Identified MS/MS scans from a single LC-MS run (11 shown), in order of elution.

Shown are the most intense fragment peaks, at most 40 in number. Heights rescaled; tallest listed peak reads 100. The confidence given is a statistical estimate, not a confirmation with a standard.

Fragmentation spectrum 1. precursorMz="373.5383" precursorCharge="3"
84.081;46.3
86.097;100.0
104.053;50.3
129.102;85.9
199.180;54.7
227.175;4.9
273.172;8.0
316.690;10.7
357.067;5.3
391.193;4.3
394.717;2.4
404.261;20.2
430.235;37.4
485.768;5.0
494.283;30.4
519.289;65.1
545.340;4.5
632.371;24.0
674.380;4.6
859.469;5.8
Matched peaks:
mz,ion
545.340,y4
273.172,y4²⁺
674.380,y5
394.717,y6²⁺
859.469,y7
430.235,y7²⁺
494.283,y8²⁺
129.102,y1-H2O
485.768,y8-NH3²⁺
84.081,K-NH3 immonium
86.097,L/I immonium
104.053,M immonium
Proposed peptides:
1) MKANELREK - 0.99

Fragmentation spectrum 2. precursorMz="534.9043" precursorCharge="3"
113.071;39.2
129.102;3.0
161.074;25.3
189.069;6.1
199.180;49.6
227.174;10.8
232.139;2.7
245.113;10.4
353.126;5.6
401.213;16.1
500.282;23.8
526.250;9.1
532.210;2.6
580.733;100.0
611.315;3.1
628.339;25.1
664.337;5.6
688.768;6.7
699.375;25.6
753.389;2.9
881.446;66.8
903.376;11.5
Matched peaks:
mz,ion
232.139,y2
903.376,y8
532.210,y9²⁺
580.733,y10²⁺
688.768,y12²⁺
227.174,b2
199.180,a2
Proposed peptides:
1) IITDPC(cam)TSC(cam)HGEGR - 0.90

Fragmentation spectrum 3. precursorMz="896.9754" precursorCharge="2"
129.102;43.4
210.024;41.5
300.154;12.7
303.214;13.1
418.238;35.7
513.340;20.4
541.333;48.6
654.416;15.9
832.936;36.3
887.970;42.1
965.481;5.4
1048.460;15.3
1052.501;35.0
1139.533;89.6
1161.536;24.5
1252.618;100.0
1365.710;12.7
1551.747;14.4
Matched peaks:
mz,ion
303.214,y2
418.238,y3
1052.501,y9
1139.533,y10
1252.618,y11
1365.710,y12
832.936,y15²⁺
541.333,b5
654.416,b6
129.102,y1-H2O
513.340,a5
887.970,precursor-H2O²⁺
300.154,int(IDA)
Proposed peptides:
1) KIDAILSSMSITDDRK - 0.99

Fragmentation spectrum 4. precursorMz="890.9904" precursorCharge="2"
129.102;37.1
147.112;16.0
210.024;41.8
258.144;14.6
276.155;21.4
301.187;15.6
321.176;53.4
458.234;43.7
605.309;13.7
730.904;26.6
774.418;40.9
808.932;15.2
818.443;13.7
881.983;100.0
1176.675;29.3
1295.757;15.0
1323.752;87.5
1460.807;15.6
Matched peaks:
mz,ion
147.112,y1
321.176,y3
458.234,y4
1176.675,b10
1323.752,b11
1460.807,b12
730.904,b12²⁺
774.418,b13²⁺
129.102,y1-H2O
808.932,b14-H2O²⁺
881.983,precursor-H2O²⁺
Proposed peptides:
1) LLAVRPYVTYFHSSK - 0.90

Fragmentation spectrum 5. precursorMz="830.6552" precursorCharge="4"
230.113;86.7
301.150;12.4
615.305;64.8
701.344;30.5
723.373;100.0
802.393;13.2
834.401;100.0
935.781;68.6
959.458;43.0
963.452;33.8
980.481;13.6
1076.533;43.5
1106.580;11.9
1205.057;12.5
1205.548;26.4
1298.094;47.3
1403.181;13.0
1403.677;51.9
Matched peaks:
mz,ion
834.401,y7
963.452,y8
1076.533,y9
980.481,y17²⁺
1205.057,y21²⁺
1298.094,y22²⁺
1403.181,y24²⁺
935.781,y24³⁺
959.458,y25³⁺
230.113,int(TQ)
301.150,int(TQA)
1205.548,y21²⁺ M+1
Proposed peptides:
1) TITQAPIWC(cam)SSDLRDGNQSLIEPMDSEKK - 0.90

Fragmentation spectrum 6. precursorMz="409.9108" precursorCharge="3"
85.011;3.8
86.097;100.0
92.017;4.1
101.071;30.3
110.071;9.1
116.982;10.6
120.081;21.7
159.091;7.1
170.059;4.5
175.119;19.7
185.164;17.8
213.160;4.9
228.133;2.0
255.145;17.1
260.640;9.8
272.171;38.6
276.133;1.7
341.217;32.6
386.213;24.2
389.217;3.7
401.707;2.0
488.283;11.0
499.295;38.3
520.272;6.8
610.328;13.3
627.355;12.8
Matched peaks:
mz,ion
175.119,y1
272.171,y2
386.213,y3
499.295,y4
627.355,y5
213.160,b2
341.217,b3
488.283,b4
255.145,y2-NH3
610.328,y5-NH3
185.164,a2
228.133,int(VQ)
276.133,int(QF)
389.217,int(QFL)
86.097,L/I immonium
101.071,Q immonium
120.081,F immonium
Proposed peptides:
1) LVQFLQLNPR - 0.99

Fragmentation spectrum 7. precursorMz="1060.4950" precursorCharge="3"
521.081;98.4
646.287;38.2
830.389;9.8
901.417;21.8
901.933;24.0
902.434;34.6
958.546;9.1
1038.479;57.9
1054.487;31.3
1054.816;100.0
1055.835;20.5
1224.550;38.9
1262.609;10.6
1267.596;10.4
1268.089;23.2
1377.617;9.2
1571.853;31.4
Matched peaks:
mz,ion
830.389,y7
901.417,y8
1038.479,y9
1224.550,y10
901.933,y15²⁺
1267.596,y22²⁺
646.287,b5
1262.609,b11
1377.617,b12
1054.487,precursor-H2O³⁺
1054.816,precursor-NH3³⁺
902.434,y15²⁺ M+1
1268.089,y22²⁺ M+1
Proposed peptides:
1) NRYPDLSSLTDDALEQHWHAFGHQEGR - 0.90

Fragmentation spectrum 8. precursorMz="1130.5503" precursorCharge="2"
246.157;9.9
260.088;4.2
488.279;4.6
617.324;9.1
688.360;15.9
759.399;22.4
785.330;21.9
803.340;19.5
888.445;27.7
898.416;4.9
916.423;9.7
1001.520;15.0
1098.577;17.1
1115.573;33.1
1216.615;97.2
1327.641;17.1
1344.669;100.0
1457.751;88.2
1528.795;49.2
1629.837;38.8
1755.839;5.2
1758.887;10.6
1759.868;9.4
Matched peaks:
mz,ion
246.157,y2
488.279,y4
617.324,y5
688.360,y6
759.399,y7
888.445,y8
1001.520,y9
1115.573,y10
1216.615,y11
1344.669,y12
1457.751,y13
1528.795,y14
1629.837,y15
1758.887,y16
260.088,b3
803.340,b8
916.423,b9
1327.641,y12-NH3
785.330,b8-H2O
898.416,b9-H2O
Proposed peptides:
1) GSDIEETALQTNLEAAEEIAR - 0.99

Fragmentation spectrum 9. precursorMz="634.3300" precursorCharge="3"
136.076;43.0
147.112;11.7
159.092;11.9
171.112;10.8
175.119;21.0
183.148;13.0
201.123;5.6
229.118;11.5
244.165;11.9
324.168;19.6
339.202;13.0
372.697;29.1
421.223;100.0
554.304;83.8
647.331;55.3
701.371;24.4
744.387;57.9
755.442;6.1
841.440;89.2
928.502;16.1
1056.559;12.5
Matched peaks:
mz,ion
175.119,y1
647.331,y5
324.168,y5²⁺
744.387,y6
372.697,y6²⁺
841.440,y7
421.223,y7²⁺
171.112,int(GL)
201.123,int(TV)
229.118,int(VE)
159.092,W immonium
Proposed peptides:
1) FGWGLTVAVEPPELETR - 0.90

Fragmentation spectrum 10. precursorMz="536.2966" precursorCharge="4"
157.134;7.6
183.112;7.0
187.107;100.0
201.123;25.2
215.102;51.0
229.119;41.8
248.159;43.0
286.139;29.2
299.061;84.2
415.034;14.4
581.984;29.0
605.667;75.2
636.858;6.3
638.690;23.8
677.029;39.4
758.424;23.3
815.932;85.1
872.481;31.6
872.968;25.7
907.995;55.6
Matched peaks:
mz,ion
248.159,y2
636.858,y11²⁺
758.424,y13²⁺
815.932,y14²⁺
872.481,y15²⁺
581.984,y15³⁺
907.995,y16²⁺
605.667,y16³⁺
638.690,y17³⁺
677.029,y18³⁺
229.119,b2
201.123,a2
187.107,int(DV-CO)
215.102,int(DV)
286.139,int(DVA)
Proposed peptides:
1) IDVAIDDKDLDRVIEAITK - 0.90

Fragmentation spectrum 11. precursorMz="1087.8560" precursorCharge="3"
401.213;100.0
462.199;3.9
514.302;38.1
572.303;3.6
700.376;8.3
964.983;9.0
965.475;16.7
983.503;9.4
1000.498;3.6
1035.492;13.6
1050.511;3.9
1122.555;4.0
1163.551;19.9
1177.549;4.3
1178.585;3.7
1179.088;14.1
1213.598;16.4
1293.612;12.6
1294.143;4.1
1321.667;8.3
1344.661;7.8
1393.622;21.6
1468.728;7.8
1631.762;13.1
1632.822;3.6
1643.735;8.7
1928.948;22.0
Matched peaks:
mz,ion
1321.667,y11
1468.728,y12
1631.762,y13
1928.948,y16
964.983,y16²⁺
1000.498,y17²⁺
1178.585,y20²⁺
1293.612,y22²⁺
462.199,b5
Proposed peptides:
1) AGFGEITTEIDQAPTVYFAEAYHQQYLAK - 0.90

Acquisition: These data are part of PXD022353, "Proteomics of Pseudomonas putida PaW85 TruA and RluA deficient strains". The sample was obtained from Pseudomonas putida KT2440. Recorded for this sample: strain: PaW85 (KT2440 isogenic); material: whole cells; genotype: rluA deletion; medium: M9 glucose + casamino acids; time: mid-log phase. The protease here was trypsin. Instrument for these spectra: LTQ Orbitrap XL.